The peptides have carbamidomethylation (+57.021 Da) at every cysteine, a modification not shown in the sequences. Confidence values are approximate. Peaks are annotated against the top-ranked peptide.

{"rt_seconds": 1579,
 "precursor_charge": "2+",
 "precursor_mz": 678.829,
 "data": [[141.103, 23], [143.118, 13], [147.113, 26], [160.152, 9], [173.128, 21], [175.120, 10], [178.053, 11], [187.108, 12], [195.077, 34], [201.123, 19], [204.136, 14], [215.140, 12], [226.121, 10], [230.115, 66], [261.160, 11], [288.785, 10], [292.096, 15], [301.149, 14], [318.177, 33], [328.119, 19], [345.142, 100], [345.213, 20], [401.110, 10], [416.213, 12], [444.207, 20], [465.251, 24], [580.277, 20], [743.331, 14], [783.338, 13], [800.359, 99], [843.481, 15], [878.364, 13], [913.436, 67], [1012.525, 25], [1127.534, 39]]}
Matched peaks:
y1 147.113
y2-NH3 187.108
y2 204.136
b2 230.115
y3-NH3 301.149
y3 318.177
b3-NH3 328.119
b3 345.142
a4 416.213
b4 444.207
y4 465.251
y5 580.277
y6 743.331
y7-NH3 783.338
y7 800.359
y8 913.436
y9 1012.525
y10 1127.534
Top hit: TQDVIGYDFNGK
Assignment confidence: firm
Cleavages seen: 10 of 11
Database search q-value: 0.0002
Measured neutral mass: 1355.643 Da

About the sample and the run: Sample conditions: organism: Plasmodium falciparum; strain: NF54; extract: streptavidin pull-down of biotinylated proteins; method: nanoLC-MS/MS Orbitrap Exploris 480 DDA positive mode. The peptides result from digestion with trypsin. Precursor fragmentation: HCD.